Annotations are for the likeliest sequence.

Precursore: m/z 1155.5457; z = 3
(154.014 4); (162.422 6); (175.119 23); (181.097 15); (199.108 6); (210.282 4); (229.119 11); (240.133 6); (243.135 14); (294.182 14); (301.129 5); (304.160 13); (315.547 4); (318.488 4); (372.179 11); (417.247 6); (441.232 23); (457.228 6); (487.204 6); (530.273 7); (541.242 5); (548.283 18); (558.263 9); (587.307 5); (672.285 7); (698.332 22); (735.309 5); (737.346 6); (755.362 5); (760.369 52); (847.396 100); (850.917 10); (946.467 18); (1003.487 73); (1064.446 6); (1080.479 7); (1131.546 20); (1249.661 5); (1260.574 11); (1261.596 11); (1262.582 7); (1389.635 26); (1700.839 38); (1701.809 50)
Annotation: y1 (175.119), y2 (304.160), y3 (417.247), y4 (548.283), y6 (760.369), y7 (847.396), y8 (946.467), y9 (1003.487), y10 (1131.546), y11 (1260.574), y12 (1389.635), y15 (1700.839), y15++ (850.917), b5 (558.263), b9 (1080.479), y4-H2O (530.273), y6-NH3++ (372.179), b3-H2O (240.133), b5-NH3 (541.242), b6-NH3 (672.285), internal PT-H2O (181.097), internal PT (199.108), internal DL (229.119), internal LE (243.135), internal NW (301.129), internal PTLE (441.232), internal DLVE (457.228), internal EDLE (487.204), internal PTLEEQ (698.332)
Suggested sequence: ASVNWMYDLVEDLEVPTLEEQGVSPDMIER [fairly high, 90%]
Elemental formula: C151H234N36O53S2; Theoretical neutral mass: 3463.6163 Da; Precursor mass error: -0.3 ppm; Explained intensity: 81%; Cleavages seen: 14 of 29; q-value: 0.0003; Source protein: Choline dehydrogenase (gbsB, P71017); Location: 335-364; Species: Bacillus subtilis; Order not shown by the fragments: A1-W5, M6-L9, V10-V15, P16-L18, P25-D26

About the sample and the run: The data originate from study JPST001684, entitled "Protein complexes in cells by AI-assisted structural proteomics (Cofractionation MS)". Sampled organism(s): Bacillus subtilis subsp. subtilis str. 168. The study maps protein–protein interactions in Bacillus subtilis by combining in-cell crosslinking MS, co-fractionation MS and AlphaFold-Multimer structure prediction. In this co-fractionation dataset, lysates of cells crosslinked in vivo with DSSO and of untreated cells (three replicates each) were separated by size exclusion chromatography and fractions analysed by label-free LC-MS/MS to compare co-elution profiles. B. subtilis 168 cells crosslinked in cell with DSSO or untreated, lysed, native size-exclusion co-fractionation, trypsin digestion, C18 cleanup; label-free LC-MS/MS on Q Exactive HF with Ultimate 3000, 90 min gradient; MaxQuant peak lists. Conditions of this sample: strain: 168. The digesting enzyme was trypsin.